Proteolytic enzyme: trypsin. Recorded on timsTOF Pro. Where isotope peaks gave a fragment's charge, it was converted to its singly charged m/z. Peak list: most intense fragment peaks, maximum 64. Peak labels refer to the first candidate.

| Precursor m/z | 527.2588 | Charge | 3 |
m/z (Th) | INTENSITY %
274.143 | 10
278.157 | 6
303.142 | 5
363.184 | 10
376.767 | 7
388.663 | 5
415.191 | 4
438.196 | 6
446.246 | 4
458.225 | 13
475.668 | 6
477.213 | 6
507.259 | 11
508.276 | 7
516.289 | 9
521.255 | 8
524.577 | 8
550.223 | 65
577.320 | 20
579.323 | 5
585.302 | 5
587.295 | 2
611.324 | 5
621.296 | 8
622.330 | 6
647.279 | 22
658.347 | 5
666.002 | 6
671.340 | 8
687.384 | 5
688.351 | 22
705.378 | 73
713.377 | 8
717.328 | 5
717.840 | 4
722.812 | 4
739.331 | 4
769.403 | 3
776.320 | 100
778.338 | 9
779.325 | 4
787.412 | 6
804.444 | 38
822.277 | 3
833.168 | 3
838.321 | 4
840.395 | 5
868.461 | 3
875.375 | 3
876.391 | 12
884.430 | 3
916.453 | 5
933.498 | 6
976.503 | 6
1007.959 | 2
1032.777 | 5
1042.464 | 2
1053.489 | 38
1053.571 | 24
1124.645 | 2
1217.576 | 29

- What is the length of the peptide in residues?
  Residues: 12.

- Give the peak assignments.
  303.14	b2-NH3
363.18	y3
388.66	b6 2+
438.20	b7 2+
458.23	int(QK(+86.04)D)
507.26	y8-NH3 2+
521.26	p-H2O 3+
550.22	b4
577.32	y4
647.28	b5
688.35	y5-NH3
705.38	y5
717.33	b11 2+
776.32	b6
787.41	y6-NH3
804.44	y6
875.38	b7
916.45	y7-NH3
933.50	y7
1217.58	b9

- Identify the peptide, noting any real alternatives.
  RYDDPEVQK(+86.04)DTK
Probability correct: 90%

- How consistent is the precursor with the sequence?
  The m/z should be 527.2581 in theory, so the error is +1.3 ppm.

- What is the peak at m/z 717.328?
  Ion: b11 2+. m/z: 717.328. Corresponds to the first 11 residues (RYDDPEVQKDT), charge 2+.

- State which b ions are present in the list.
  b4, b5, b6, b7, b9 and b11.